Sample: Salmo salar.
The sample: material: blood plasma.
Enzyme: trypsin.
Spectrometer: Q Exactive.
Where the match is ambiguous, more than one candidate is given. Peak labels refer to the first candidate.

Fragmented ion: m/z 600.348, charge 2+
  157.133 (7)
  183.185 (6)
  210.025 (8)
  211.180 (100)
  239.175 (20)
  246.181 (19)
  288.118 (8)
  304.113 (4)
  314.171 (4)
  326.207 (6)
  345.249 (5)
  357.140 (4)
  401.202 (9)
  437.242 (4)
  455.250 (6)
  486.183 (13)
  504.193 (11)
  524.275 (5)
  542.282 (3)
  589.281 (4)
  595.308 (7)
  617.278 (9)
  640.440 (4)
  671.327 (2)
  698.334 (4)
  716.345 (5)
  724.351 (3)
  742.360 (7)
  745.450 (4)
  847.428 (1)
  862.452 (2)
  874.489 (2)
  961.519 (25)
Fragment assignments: y2 246.181, y3 345.249, y7 745.450, y8 874.489, y9 961.519, b2 239.175, b3 326.207, b4 455.250, b5 542.282, b7 742.360, b4-H2O 437.242, b5-H2O 524.275, b6-H2O 595.308, b7-H2O 724.351, a2 211.180, internal ESA 288.118, internal SES 304.113, internal AEL 314.171, internal SAEL 401.202
Candidate peptides:
1. (+26.02)-LVSESAELVKV | 0.90
Mods: an acetaldehyde adduct on the N-terminus
Calculated mass: 1198.6809 Da
Intensity explained: 75%
Neutral mass: 1198.681 Da